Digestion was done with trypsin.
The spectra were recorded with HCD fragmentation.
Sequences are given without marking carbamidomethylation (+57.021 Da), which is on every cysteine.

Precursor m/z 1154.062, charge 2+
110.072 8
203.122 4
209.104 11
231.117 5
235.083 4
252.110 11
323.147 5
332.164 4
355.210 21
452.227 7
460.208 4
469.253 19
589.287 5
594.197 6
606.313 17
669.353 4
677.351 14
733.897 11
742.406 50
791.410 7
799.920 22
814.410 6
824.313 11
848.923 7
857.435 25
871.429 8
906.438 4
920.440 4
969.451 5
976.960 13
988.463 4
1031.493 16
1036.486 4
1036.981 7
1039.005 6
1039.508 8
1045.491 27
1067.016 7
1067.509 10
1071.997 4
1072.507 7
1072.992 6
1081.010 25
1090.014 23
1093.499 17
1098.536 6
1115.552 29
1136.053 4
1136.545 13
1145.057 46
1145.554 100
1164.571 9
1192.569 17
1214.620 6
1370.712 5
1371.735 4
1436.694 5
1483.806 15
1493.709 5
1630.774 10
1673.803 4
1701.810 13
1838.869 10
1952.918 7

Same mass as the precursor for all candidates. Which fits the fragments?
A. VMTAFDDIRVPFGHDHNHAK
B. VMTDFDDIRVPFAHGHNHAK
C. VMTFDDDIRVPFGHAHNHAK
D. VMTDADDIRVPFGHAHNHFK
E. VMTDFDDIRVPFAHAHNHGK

Final answer: C, VMTFDDDIRVPFGHAHNHAK. Matches (b and y ions) = 13 for A, 25 for B, 28 for C, 5 for D and 17 for E.

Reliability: near certain
Interpreted peaks:
  355.210 y3
  469.253 y4
  606.313 y5
  677.351 y6
  814.410 y7
  871.429 y8
  1115.552 y10
  1214.620 y11
  1370.712 y12
  1483.806 y13
  742.406 y13^2
  799.920 y14^2
  857.435 y15^2
  1039.005 y18^2
  231.117 b2
  332.164 b3
  824.313 b7
  1093.499 b9
  1192.569 b10
  1436.694 b12
  1493.709 b13
  1630.774 b14
  1701.810 b15
  1838.869 b16
  1952.918 b17
  976.960 b17^2
  1045.491 b18^2
  1081.010 b19^2
  452.227 y4-17
  589.287 y5-17
  733.897 y13-17^2
  791.410 y14-17^2
  848.923 y15-17^2
  906.438 y16-17^2
  1036.486 b18-18^2
  1036.981 b18-17^2
  1071.997 b19-18^2
  203.122 a2
  1164.571 a10
  1145.057 precursor-18^2
  1145.554 precursor-17^2
  209.104 internal HA
  252.110 internal HN
  323.147 internal AHN
  460.208 internal HAHN
  110.072 imm(H)
  1039.508 y18^2 isotope
  1072.507 b19-18^2 isotope